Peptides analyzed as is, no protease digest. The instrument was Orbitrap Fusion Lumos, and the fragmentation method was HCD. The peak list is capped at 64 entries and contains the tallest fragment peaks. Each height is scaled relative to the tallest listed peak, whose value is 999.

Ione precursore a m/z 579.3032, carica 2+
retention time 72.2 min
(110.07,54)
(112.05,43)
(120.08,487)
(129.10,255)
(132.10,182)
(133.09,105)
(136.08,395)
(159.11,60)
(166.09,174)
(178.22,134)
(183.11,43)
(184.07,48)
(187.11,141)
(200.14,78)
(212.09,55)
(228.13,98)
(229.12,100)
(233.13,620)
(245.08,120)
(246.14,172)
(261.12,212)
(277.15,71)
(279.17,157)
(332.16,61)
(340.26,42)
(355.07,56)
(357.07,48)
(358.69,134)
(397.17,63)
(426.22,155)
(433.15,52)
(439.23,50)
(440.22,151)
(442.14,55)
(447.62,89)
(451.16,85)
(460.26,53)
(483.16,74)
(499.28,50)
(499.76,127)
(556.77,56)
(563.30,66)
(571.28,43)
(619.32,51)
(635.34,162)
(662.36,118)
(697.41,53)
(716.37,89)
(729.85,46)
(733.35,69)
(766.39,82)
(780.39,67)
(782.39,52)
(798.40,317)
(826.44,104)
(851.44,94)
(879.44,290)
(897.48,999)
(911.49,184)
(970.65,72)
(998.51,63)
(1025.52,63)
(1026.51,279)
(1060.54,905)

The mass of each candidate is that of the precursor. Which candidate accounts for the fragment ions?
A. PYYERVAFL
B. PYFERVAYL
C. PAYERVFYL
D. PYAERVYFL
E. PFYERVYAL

Best fit: D

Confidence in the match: 0.99
Matched peaks: 132.10 = y1; 279.17 = y2; 697.41 = y5; 826.44 = y6; 897.48 = y7; 1060.54 = y8; 261.12 = b2; 332.16 = b3; 716.37 = b6; 358.69 = b6++; 879.44 = b7; 440.22 = b7++; 1026.51 = b8; 233.13 = a2; 851.44 = a7; 998.51 = a8; 120.08 = F immonium; 136.08 = Y immonium